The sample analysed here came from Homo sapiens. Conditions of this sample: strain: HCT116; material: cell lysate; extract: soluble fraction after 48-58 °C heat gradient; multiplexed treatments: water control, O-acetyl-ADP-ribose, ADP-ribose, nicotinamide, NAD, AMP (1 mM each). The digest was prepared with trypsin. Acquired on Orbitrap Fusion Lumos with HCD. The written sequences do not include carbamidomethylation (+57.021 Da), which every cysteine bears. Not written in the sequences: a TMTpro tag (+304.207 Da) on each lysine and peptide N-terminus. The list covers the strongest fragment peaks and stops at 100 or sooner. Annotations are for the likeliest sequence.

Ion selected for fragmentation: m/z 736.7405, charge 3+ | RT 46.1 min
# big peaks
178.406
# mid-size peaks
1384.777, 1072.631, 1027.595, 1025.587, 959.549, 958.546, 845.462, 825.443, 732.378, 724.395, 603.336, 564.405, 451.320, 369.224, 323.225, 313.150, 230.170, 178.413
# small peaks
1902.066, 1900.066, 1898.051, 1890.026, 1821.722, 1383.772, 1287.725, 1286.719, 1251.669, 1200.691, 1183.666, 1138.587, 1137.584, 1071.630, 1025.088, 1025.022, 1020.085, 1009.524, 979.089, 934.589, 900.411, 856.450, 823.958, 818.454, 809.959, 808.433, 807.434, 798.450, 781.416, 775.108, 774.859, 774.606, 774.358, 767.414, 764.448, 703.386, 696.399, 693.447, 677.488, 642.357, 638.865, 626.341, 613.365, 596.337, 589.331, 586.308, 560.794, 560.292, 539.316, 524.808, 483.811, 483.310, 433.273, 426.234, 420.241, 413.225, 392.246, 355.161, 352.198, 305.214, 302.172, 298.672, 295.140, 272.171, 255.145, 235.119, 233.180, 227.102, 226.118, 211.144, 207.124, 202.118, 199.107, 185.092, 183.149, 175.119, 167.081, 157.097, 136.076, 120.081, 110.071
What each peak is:
immonium H: 110.071
immonium F: 120.081
y1: 175.119
y2-NH3: 255.145
y2: 272.171
int. PSQ-H2O: 295.140
y5^2+: 302.172
cleaved tag: 305.214
int. PSQ: 313.150
y3-NH3: 352.198
y3: 369.224
b1: 392.246
int. PSQL: 426.234
b2: 539.316
y5-NH3: 586.308
b3: 596.337
y5: 603.336
a4: 696.399
b4: 724.395
y6: 732.378
b5-H2O: 807.434
b5: 825.443
y7: 845.462
y8: 958.546
y8 isotope: 959.549
b7: 1009.524
y9: 1071.630
b8: 1137.584
b8 isotope: 1138.587
y11: 1286.719
y12: 1383.772
Possible peptides:
#1 SFGQTPSQLLIEPHPPR 99%
Molecular formula: C94[13C]7H159N25[15N]2O28
Error: -1.2 ppm
Explained intensity: 38%
Protein: Lipopolysaccharide-responsive and beige-like anchor protein (LRBA, P50851)
Location: 2473-2489